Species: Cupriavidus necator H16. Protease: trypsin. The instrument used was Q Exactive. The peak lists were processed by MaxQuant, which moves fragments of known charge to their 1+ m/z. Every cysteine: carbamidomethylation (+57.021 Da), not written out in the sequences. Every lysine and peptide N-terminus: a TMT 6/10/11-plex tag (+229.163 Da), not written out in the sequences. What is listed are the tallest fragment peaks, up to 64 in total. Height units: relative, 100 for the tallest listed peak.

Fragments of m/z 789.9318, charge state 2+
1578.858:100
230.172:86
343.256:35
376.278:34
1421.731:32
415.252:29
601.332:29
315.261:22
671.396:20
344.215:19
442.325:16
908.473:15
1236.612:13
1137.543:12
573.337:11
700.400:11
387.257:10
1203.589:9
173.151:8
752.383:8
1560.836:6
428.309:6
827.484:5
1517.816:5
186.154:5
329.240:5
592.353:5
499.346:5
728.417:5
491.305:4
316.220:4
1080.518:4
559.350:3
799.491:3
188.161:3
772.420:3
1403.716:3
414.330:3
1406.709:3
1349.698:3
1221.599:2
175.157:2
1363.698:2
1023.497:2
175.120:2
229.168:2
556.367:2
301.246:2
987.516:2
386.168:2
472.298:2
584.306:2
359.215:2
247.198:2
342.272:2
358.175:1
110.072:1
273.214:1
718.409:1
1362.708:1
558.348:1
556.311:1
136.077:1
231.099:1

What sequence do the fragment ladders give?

The precursor appears at m/z 789.9318 with charge 2+; its neutral mass is 1577.849 Da.

Take water plus a proton (19.018) as the start and read the y series from the C-terminus:
y1 376.278: +357.260 = K(+229.16)
y2 491.305: +115.027 = D
y3 592.353: +101.048 = T
y4 752.383: +160.030 = C(+57.02)
y 908.473: +156.090 = a gap that could be R, or G + V
y 1023.497: +115.024 = D
y 1080.518: +57.021 = G
y 1137.543: +57.025 = G
y 1236.612: +99.069 = V
Difference between MH+ and the last y ion: 342.24 = L/I with the terminal +229.16

Series: b; read from: N-terminus; start: a proton (1.007):
b1 343.256: +342.249 = L/I with the terminal +229.16
b2 442.325: +99.069 = V
b3 499.346: +57.021 = G
b4 556.367: +57.021 = G
b5 671.396: +115.029 = D
b6 728.417: +57.021 = G
b7 827.484: +99.067 = V
b8 987.516: +160.032 = C(+57.02)
b10 1203.589: +216.073 = a gap that could be D + T, or E + S
Beyond the last b ion, up to the whole peptide (MH+, less water): 357.26 = K(+229.16)

Peptide: IVGGDGVCTDK | calculated mass: 1577.849 Da. Note that the steps do not separate L from I.

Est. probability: 99%
Peak annotations:
376.278,y(1)
491.305,y(2)
592.353,y(3)
752.383,y(4)
908.473,y(6)
1023.497,y(7)
1080.518,y(8)
1137.543,y(9)
1236.612,y(10)
343.256,b(1)
442.325,b(2)
499.346,b(3)
556.367,b(4)
671.396,b(5)
728.417,b(6)
827.484,b(7)
987.516,b(8)
1203.589,b(10)
315.261,a(1)
414.330,a(2)
799.491,a(7)
1578.858,precursor
230.172,whole tag